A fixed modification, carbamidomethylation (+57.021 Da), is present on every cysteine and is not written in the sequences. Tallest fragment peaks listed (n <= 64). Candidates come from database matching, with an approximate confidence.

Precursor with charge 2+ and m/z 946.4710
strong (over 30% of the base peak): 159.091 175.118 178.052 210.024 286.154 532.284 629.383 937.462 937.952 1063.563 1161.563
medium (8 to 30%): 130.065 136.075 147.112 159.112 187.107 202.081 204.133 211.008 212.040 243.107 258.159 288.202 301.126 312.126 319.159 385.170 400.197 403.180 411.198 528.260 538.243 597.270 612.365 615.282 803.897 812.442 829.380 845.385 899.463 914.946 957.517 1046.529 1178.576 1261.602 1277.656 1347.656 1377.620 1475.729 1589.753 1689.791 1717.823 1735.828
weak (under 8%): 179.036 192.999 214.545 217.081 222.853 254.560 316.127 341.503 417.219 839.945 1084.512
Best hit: VWNQSVDFSAEANRLR
Confidence: 99%
Competing matches: -
Error: -3.3 ppm | Explained intensity: 60% | Bonds covered: 8 of 15 | Neutral mass: 1890.927 Da | Residues the ladder does not order: V1-W2, V6-D7, F8-E11, A12-R14
Peak assignments: 175.12: y1, 288.20: y2, 629.38: y5, 1063.56: y9, 532.28: y9++, 1277.66: y11, 803.90: y14++, 286.15: b2, 400.20: b3, 528.26: b4, 615.28: b5, 829.38: b7, 1717.82: b15, 812.44: y7-NH3, 899.46: y8-NH3, 1046.53: y9-NH3, 1161.56: y10-NH3, 1347.66: y12-NH3, 1475.73: y13-NH3, 1589.75: y14-NH3, 597.27: b5-H2O, 258.16: a2, 937.46: p-H2O++, 937.95: p-NH3++, 159.11: internal SV-CO, 187.11: internal SV, 243.11: internal NQ, 301.13: internal WN, 159.09: Imm-W

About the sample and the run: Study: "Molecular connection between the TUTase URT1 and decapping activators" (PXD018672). Derived from Arabidopsis thaliana. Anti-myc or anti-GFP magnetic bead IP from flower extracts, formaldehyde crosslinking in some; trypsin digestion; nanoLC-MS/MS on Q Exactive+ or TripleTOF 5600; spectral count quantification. For digestion, trypsin was used.